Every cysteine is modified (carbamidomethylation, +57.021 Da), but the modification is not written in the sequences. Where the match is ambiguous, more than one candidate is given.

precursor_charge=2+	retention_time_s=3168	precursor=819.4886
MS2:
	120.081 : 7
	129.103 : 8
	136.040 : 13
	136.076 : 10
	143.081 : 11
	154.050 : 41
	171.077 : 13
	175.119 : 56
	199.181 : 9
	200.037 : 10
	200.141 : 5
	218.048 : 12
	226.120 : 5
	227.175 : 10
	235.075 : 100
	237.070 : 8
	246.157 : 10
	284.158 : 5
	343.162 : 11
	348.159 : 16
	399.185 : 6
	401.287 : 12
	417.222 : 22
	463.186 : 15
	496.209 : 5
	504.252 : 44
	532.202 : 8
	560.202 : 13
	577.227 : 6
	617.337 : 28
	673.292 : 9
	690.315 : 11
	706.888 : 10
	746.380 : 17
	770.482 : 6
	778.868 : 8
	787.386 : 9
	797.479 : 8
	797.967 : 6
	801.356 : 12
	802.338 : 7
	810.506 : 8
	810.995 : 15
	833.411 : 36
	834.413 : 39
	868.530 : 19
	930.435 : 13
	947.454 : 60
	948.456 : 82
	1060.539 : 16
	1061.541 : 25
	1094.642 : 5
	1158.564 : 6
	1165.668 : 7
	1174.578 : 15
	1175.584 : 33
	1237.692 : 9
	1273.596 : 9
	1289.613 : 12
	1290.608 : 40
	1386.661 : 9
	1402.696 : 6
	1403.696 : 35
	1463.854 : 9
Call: ILTQASRPQIELIR
Estimated probability: 90%
Modifications: none
Formula: C72H128N22O21
Calculated monoisotopic mass: 1636.9624 Da
Intensity explained: 12%
Cleavages seen: 4 of 13
Source protein: Annexin (Esi_0133_0048, D7FJE4)
Residues: 557-570
Observed mass: 1636.963 Da
Identified fragments: 175.119 [y1], 199.181 [a2], 227.175 [b2], 401.287 [y3], 868.530 [y7], 1094.642 [y9-NH3], 1165.668 [y10-NH3], 1237.692 [b11], 1463.854 [b13]
Apparently also in the isolation window: SM[+15.9949]LDNLNSELSGNAR (2+), giving 235.075 [b2], 246.157 [y2], 348.159 [b3], 417.222 [y4], 463.186 [b4], 504.252 [y5], 577.227 [b5], 617.337 [y6], 690.315 [b6], 746.380 [y7], 833.411 [y8], 947.454 [y9], 1060.539 [y10], 1174.578 [y11], 1289.613 [y12], 1402.696 [y13]

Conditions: The sample was prepared from Ectocarpus siliculosus. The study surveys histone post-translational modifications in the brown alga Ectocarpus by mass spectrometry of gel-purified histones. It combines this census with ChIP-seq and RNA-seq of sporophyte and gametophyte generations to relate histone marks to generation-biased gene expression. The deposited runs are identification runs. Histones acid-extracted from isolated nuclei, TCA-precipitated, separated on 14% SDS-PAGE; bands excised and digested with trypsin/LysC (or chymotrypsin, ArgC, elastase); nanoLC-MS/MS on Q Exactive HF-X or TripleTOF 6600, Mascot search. Recorded for this sample: strain: Ec32; material: histones from isolated nuclei; extract: acid-extracted histones, SDS-PAGE gel band, protease digest. Peptides were produced with trypsin as the protease. Instrument = Q Exactive HF-X; fragmentation = HCD.